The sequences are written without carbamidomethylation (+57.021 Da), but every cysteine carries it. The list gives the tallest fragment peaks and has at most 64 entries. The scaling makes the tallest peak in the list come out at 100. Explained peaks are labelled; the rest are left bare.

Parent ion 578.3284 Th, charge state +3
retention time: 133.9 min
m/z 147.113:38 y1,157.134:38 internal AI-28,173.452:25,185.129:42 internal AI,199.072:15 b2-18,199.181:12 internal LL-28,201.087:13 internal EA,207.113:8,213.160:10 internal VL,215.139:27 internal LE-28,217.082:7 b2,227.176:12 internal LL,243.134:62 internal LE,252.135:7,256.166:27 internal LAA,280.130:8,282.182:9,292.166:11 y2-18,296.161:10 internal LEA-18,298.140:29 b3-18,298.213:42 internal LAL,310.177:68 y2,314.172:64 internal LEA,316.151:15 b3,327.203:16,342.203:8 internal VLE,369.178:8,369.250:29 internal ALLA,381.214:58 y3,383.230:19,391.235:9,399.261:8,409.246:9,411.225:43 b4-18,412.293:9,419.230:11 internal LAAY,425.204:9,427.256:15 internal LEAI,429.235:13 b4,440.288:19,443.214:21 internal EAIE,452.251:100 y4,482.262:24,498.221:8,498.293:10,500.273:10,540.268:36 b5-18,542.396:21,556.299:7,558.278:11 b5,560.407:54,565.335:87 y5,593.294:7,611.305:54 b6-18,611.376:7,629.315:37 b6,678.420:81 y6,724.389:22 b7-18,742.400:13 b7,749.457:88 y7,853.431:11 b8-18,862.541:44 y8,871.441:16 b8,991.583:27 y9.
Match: ESVLEAIELALLAAYK [firm]
Mods: none; Formula: C80H133N17O25; Calculated mass: 1731.9659 Da; Explained intensity: 81%; Backbone bonds with an ion: 14 of 15; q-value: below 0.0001; Protein: Transcription termination/antitermination protein NusA (nusA, D5RDJ3); Position in protein: 25-40; Precursor neutral mass: 1731.963 Da; Order not shown by the fragments: E1-S2

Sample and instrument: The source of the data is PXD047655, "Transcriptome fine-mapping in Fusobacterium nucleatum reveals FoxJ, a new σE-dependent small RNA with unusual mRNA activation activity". Taxonomy: Fusobacterium nucleatum subsp. nucleatum ATCC 23726. Sample conditions: strain: ATCC 23726; material: cells; genome: NZ_CP028109.1. The proteins were cleaved with trypsin. The mass spectrometer used was Orbitrap Fusion, with HCD as the fragmentation method.